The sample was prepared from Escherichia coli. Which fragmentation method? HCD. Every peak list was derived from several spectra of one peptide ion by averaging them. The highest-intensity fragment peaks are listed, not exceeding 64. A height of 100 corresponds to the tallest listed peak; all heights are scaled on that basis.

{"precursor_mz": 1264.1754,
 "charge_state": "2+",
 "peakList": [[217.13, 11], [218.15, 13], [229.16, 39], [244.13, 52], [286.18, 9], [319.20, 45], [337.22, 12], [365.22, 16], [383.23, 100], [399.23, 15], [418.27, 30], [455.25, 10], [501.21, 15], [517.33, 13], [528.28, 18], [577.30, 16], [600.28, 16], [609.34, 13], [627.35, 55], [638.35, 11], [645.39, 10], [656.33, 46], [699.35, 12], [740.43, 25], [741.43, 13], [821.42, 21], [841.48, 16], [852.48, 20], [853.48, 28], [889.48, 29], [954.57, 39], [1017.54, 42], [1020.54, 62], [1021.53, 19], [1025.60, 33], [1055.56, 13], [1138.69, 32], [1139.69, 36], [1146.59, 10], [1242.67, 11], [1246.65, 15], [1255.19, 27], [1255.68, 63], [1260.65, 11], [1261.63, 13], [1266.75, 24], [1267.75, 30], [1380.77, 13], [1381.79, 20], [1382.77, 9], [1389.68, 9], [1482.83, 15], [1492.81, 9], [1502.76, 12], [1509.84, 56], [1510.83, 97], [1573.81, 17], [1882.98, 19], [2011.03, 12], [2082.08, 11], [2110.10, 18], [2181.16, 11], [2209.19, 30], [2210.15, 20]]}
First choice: RIEEVLTLALQN[Deamidated]EPSGMQVVTAK
Match confidence: very high, 99%
Molecular formula: C109H187N29O37S
Bonds covered: 16 of 22
Residues the ladder does not order: R1-E3, P14-M17, A22-K23
Annotation:
y2	218.15
int TLA	286.18
y3	319.20
b3	399.23
y4	418.27
int PSGMQ	501.21
y5	517.33
b4	528.28
int PSGMQV	600.28
b5-H2O	609.34
b5	627.35
y6	645.39
b6	740.43
b6 isotope	741.43
b7	841.48
b8	954.57
y10	1017.54
b9	1025.60
b19 2+	1055.56
b10	1138.69
b10 isotope	1139.69
y11	1146.59
prec-H2O 2+	1255.19
prec-NH3 2+	1255.68
y12	1261.63
b11	1266.75
b11 isotope	1267.75
b12	1381.79
b12 isotope	1382.77
y13	1389.68
a13	1482.83
b13-H2O	1492.81
y14	1502.76
b13	1510.83
y15	1573.81
b17	1882.98
b18	2011.03
a19	2082.08
b19	2110.10
a20	2181.16
b20	2209.19